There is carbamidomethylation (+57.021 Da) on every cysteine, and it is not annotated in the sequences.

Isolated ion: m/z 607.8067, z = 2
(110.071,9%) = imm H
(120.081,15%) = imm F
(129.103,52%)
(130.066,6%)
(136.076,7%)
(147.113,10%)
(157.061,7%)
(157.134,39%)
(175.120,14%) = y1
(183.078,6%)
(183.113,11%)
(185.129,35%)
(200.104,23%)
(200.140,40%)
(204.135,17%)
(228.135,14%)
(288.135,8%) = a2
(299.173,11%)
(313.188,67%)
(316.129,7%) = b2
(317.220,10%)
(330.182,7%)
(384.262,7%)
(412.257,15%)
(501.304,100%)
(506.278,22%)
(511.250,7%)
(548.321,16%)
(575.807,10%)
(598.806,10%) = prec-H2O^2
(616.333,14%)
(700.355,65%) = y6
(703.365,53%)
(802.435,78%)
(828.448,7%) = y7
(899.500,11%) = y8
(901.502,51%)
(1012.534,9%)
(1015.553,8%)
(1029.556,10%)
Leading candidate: EWAKPGHFSR 65%; or other 35%
Precursor neutral mass: 1213.599 Da

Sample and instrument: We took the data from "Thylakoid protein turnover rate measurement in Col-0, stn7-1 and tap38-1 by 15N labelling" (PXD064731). Sample species: Arabidopsis thaliana. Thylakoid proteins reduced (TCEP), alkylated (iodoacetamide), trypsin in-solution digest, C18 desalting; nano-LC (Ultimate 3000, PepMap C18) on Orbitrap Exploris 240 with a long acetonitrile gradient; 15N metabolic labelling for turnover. The sample: strain: Col-0; genotype: wild type; treatment: 15N metabolic labelling. Proteolysis was carried out with trypsin. Peptides were fragmented with HCD and the spectra were recorded on Orbitrap Exploris 240.